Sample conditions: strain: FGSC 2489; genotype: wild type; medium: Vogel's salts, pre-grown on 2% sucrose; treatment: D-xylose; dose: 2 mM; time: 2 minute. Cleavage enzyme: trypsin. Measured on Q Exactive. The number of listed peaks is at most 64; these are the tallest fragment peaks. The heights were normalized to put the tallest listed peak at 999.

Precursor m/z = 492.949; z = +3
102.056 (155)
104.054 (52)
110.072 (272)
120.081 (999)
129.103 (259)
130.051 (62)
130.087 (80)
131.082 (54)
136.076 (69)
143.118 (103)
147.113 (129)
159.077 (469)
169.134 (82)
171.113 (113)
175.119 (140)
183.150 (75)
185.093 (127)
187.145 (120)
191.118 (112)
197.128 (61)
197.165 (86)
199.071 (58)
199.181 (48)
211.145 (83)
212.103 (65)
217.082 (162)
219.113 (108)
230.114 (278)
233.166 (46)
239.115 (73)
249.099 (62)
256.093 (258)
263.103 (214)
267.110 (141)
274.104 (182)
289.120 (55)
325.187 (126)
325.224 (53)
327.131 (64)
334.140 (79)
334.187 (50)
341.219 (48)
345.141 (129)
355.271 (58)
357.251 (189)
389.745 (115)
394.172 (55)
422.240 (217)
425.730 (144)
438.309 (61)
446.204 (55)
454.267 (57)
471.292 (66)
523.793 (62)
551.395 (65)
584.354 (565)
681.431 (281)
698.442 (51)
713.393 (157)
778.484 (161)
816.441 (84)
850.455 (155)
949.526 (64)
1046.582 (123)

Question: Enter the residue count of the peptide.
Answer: It contains 14 residues.

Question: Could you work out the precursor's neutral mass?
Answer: 1475.825 Da, obtained as 3 × (m/z − 1.00728).

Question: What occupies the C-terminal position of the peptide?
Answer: Arginine, symbol R.

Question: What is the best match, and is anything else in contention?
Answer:
- LGLFPVHEPAAGIR (0.99)

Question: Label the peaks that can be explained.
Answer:
  102.056 immonium E
  110.072 immonium H
  120.081 immonium F
  143.118 a2
  171.113 b2
  175.119 y1
  334.187 int. PVH
  425.730 y8++
  523.793 y10++
  584.354 y6
  713.393 y7
  850.455 y8
  949.526 y9
  1046.582 y10

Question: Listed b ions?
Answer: b2.

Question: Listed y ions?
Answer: y1, y6, y7, y8, y9 and y10.

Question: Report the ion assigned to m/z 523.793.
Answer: The ion observed at m/z 523.793 is y10++. It represents the last 10 residues (PVHEPAAGIR), charge 2+.

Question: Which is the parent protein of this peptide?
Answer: rRNA maturation protein (NCU07393, Q7S1M1), residues 678 to 691.